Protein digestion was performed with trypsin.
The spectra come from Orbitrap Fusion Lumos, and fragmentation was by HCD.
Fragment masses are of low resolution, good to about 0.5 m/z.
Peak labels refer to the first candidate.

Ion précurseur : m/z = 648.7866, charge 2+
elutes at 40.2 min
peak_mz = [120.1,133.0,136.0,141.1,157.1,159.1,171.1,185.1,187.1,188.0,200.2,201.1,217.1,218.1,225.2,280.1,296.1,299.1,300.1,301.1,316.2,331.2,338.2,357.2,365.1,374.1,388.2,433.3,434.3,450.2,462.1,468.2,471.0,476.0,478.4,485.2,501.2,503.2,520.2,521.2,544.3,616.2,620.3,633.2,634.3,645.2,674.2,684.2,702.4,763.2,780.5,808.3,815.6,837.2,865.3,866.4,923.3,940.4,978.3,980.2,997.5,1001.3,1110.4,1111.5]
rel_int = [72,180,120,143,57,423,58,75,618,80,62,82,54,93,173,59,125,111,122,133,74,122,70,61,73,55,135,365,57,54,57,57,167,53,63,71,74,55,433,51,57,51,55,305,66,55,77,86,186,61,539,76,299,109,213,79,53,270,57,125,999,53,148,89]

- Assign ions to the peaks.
  120.1  imm. F
133.0  y1
136.0  imm. Y
159.1  a2
187.1  b2
296.1  y2
300.1  b3
357.2  b4
433.3  y3
434.3  y3 isotope
471.0  y7++
503.2  y4-NH3
520.2  y4
521.2  y4 isotope
616.2  y5-NH3
620.3  y10++
633.2  y5
634.3  y5 isotope
780.5  y6
923.3  y7-NH3
940.4  y7
997.5  y8
1110.4  y9
1111.5  y9 isotope

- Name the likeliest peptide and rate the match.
  GELGC[Carbamidomethyl]FLSHYN
Posterior probability: 0.99

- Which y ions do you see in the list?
  y1, y2, y3, y4, y5, y6, y7, y8, y9 and y10.

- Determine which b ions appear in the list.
  b2, b3 and b4.

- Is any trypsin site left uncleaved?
  No missed cleavages.